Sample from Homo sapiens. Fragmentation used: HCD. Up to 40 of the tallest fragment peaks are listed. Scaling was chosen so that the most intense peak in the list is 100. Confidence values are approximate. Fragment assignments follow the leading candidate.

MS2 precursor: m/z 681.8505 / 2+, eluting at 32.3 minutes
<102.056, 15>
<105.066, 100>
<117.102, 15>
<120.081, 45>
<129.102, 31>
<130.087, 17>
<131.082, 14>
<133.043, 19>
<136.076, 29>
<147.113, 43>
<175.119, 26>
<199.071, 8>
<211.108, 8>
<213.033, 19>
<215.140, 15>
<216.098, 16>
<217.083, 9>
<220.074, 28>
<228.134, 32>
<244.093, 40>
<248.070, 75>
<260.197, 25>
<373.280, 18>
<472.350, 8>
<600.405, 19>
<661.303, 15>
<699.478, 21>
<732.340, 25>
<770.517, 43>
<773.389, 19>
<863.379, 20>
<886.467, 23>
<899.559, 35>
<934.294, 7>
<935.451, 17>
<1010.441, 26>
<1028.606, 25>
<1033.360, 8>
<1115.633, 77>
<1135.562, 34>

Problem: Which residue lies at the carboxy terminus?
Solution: Lysine, symbol K.

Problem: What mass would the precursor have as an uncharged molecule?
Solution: Subtract 1.00728 from the m/z and multiply the result by 2: 1361.686 Da.

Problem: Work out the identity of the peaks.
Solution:
| m/z | ion |
|---|---|
| 147.113 | y1 +K |
| 260.197 | y2 +L |
| 373.280 | y3 +L |
| 472.350 | y4 +V |
| 600.405 | y5 +Q |
| 699.478 | y6 +V |
| 770.517 | y7 +A |
| 899.559 | y8 +E |
| 1028.606 | y9 +E |
| 1115.633 | y10 +S |
| 248.070 | b2 +SC(+57.02) |
| 129.102 | y1-H2O |
| 130.087 | y1-NH3 |
| 220.074 | a2 |
| 199.071 | internal-SE-H2O |
| 217.083 | internal-SE |
| 228.134 | internal-VQ |
| 102.056 | immonium E |
| 133.043 | immonium C(cam) |

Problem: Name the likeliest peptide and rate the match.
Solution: SC(+57.02)SEEAVQVLLK (confidence 0.99)

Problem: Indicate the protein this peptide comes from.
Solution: Serine/threonine-protein phosphatase 6 regulatory ankyrin repeat subunit A (ANKRD28, O15084), residues 84 to 95.

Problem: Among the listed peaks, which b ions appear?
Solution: b2.

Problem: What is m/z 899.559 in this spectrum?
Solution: The signal at m/z 899.559 corresponds to y8, namely the last 8 residues (EAVQVLLK), charge 1+.